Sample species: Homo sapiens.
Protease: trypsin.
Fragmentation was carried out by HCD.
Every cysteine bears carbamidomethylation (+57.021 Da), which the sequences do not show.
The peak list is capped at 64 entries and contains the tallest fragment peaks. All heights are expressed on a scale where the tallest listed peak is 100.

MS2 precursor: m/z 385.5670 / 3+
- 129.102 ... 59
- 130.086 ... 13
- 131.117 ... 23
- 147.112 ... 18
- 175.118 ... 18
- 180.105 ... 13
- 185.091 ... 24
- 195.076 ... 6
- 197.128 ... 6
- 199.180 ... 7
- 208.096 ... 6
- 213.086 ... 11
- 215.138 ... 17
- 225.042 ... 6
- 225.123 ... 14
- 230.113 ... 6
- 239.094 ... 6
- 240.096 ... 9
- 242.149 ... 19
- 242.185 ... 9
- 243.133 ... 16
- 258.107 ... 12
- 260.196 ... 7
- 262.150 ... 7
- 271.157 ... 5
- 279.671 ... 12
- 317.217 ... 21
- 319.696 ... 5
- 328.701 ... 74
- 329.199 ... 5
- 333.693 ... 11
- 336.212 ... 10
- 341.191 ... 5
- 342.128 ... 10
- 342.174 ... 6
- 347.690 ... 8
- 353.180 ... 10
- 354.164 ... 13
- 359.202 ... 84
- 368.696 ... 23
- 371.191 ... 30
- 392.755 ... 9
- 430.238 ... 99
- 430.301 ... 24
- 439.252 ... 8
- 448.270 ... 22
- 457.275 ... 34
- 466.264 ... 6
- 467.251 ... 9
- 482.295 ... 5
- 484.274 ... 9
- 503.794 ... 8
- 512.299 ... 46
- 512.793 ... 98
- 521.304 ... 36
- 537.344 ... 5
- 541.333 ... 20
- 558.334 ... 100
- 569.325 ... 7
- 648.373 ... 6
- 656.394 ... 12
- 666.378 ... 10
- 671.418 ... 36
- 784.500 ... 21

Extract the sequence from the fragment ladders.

Neutral mass 1153.679 Da (precursor m/z 385.5670, 3+).

y ions: C-terminus first, starting mass water plus a proton (19.018):
y1 175.118: +156.100 = R
y2 262.150: +87.032 = S
y3 359.202: +97.052 = P
y4 430.238: +71.036 = A
y5 558.334: +128.096 = K
y6 671.418: +113.084 = L/I
y7 784.500: +113.082 = L/I
Whole peptide (MH+) minus the last y ion: 370.19 = residues left unassigned

b fragments, read from the N-terminus, starting with one proton (1.007):
b2 242.149: +241.142 = a gap consistent with L/I + Q
b3 371.191: +129.042 = E
b4 484.274: +113.083 = L/I

That gives [241.142 Da]ELLKAPSR; these steps do not settle the rest. Each L may be isoleucine.

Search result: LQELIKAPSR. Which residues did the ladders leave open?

- LQ: calculated 241.143, observed 241.142
Total: 1153.682 Da calculated, 1153.679 Da from the precursor.

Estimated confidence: 99%
Peak labels:
y1+	175.118
y3++	180.105
int(PS)	185.091
int(EL-CO)	215.138
b2-NH3+	225.123
int(QE-CO)	230.113
int(QE-H2O)	240.096
b2+	242.149
int(IK)	242.185
int(EL)	243.133
int(QE)	258.107
y2+	262.150
y5-NH3++	271.157
y5++	279.671
y6++	336.212
y3-H2O+	341.191
y3-NH3+	342.174
b3-H2O+	353.180
b3-NH3+	354.164
y3+	359.202
b3+	371.191
y7++	392.755
y4+	430.238
y8-H2O++	448.270
y8++	457.275
b4-H2O+	466.264
b4-NH3+	467.251
b4+	484.274
y9-H2O++	512.299
y9-NH3++	512.793
y9++	521.304
y5+	558.334
y6+	671.418
y7+	784.500